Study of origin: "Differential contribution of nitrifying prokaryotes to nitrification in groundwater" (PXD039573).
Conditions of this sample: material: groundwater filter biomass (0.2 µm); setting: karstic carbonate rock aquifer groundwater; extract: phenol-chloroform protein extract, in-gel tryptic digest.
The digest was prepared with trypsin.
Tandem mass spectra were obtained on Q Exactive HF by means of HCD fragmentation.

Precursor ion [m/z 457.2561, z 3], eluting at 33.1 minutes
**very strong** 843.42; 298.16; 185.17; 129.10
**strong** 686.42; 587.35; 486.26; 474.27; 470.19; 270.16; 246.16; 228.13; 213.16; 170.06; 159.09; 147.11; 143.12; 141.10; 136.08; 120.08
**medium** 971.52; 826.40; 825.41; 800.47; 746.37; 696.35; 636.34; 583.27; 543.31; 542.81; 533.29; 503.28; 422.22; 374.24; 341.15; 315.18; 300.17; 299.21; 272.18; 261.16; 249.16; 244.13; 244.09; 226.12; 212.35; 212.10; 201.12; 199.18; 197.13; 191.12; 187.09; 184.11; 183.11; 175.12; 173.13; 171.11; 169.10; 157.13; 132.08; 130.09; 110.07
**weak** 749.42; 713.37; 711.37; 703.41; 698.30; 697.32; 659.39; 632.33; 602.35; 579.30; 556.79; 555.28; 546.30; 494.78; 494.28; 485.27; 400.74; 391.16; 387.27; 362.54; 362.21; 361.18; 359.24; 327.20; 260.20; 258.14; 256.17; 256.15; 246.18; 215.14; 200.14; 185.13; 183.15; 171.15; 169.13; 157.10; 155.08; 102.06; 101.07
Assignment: VLWKPNEEINK (confidence 0.99)
Formula: C63H100N16O18 | Calculated mass: 1368.7402 Da | Precursor error: +4.6 ppm | Explained intensity: 44% | Backbone bonds with an ion: 9 of 10 | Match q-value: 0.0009 | Neutral mass: 1368.746 Da | Order not fixed by the main ion series: V1-L2
Peaks accounted for: 102.06 (imm(E)), 129.10 (y1-18), 130.09 (y1-17), 147.11 (y1), 159.09 (imm(W)), 185.17 (a2), 213.16 (b2), 244.13 (y2-17), 261.16 (y2), 341.15 (internal PNE), 374.24 (y3), 422.22 (y7^2), 470.19 (internal PNEE), 485.27 (y4-18), 486.26 (y8^2), 503.28 (y4), 546.30 (b9-18^2), 579.30 (y9^2), 583.27 (internal PNEEI), 632.33 (y5), 697.32 (internal PNEEIN), 746.37 (y6), 825.41 (y7-18), 826.40 (y7-17), 843.42 (y7), 971.52 (y8)